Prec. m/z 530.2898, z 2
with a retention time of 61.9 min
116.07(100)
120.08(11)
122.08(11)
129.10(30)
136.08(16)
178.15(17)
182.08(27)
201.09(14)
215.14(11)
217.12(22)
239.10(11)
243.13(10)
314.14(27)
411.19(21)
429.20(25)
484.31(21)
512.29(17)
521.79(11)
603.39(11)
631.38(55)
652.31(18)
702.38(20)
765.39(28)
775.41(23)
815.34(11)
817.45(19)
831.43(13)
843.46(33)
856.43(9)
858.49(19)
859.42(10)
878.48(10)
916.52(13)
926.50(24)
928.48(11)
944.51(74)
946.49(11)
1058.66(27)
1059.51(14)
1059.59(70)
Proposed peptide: LEKLFPDTP
Confidence in the match: confident
Mods: none
Formula: C50H78N10O15
Monoisotopic mass: 1058.5648 Da
Intensity explained: 54%
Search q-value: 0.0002
Organism: Homo sapiens
Peak assignments: [(116.07, "y1"), (217.12, "y2"), (429.20, "y4"), (817.45, "y7"), (946.49, "y8"), (243.13, "b2"), (484.31, "b4"), (631.38, "b5"), (843.46, "b7"), (944.51, "b8"), (314.14, "y3-H2O"), (411.19, "y4-H2O"), (928.48, "y8-H2O"), (926.50, "b8-H2O"), (215.14, "a2"), (603.39, "a5"), (916.52, "a8"), (120.08, "Imm-F")]

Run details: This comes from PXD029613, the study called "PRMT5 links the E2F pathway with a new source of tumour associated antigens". Biological source: Homo sapiens. The sample: strain: HCT116; material: colon cancer cells. No protease step here; the peptides were measured undigested. Data were collected on Orbitrap Fusion Lumos.